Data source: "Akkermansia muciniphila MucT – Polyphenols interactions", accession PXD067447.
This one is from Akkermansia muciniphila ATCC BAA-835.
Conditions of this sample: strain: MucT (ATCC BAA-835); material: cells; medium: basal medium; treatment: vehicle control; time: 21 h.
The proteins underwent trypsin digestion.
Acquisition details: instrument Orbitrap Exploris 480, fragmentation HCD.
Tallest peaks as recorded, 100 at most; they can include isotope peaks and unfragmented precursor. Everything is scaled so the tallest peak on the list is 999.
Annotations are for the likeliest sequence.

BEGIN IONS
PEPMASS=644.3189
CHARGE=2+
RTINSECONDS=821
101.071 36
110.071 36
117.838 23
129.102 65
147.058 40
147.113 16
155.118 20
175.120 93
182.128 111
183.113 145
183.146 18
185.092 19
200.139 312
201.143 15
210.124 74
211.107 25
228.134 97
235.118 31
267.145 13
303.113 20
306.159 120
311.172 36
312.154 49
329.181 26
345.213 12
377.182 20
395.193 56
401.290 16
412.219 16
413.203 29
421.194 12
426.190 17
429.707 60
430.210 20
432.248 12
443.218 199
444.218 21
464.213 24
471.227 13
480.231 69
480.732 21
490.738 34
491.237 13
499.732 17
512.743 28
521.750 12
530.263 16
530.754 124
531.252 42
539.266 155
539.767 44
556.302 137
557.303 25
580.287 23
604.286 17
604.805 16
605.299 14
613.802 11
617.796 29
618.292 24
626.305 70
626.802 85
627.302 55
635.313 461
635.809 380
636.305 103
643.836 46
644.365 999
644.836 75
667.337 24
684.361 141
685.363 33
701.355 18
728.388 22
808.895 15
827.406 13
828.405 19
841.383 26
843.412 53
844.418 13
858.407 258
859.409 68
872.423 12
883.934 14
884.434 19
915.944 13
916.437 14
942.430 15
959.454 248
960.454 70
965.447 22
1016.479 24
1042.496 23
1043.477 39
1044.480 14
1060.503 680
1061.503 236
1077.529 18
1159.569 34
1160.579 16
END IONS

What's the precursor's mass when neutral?
1286.623 Da, i.e. (m/z − 1.00728) × 2.

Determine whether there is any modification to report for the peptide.
Yes (propionamide on C5).

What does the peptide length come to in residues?
The peptide has 10 residues.

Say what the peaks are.
y1 +R at 175.120, y2 +M at 306.159, y3 +H at 443.218, y4 +L at 556.302, y5 +Q at 684.361, y6 +C[Propionamide] at 858.407, y6++ at 429.707, y7 +T at 959.454, y7++ at 480.231, y8 +T at 1060.503, y8++ at 530.754, y9 +V at 1159.569, y9++ at 580.287, b2 +QV at 228.134, b3 +T at 329.181, y3-NH3 at 426.190, y5-NH3 at 667.337, y6-NH3 at 841.383, y6-NH3++ at 421.194, y7-NH3 at 942.430, y7-H2O++ at 471.227, y8-H2O at 1042.496, y8-NH3 at 1043.477, y8-H2O++ at 521.750, b2-H2O at 210.124, b2-NH3 at 211.107, b3-H2O at 311.172, b3-NH3 at 312.154, b4-H2O at 412.219, b4-NH3 at 413.203, b7-H2O at 827.406, b8-NH3 at 965.447, a1 at 101.071, a2 at 200.139, precursor-H2O++ at 635.313, C[Propionamide]Q internal at 303.113, imm. H at 110.071, a2 iso1 at 201.143, y6++ iso1 at 430.210, y3 iso1 at 444.218, y7++ iso1 at 480.732, y8++ iso1 at 531.252, y4 iso1 at 557.303, precursor-H2O++ iso1 at 635.809, precursor-H2O++ iso2 at 636.305, y5 iso1 at 685.363, y6 iso1 at 859.409, y7 iso1 at 960.454, y8-NH3 iso1 at 1044.480, y8 iso1 at 1061.503, y9 iso1 at 1160.579

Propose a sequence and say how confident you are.
QVTTC[Propionamide]QLHMR
How sure: 0.90
Could also be: -

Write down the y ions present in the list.
y1, y2, y3, y4, y5, y6, y7, y8 and y9.

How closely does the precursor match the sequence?
The m/z should be 644.3185 in theory, so the error is +0.7 ppm.

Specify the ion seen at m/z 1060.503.
m/z 1060.503 is assigned as y8, that is, the last 8 residues (TTCQLHMR), charge 1+.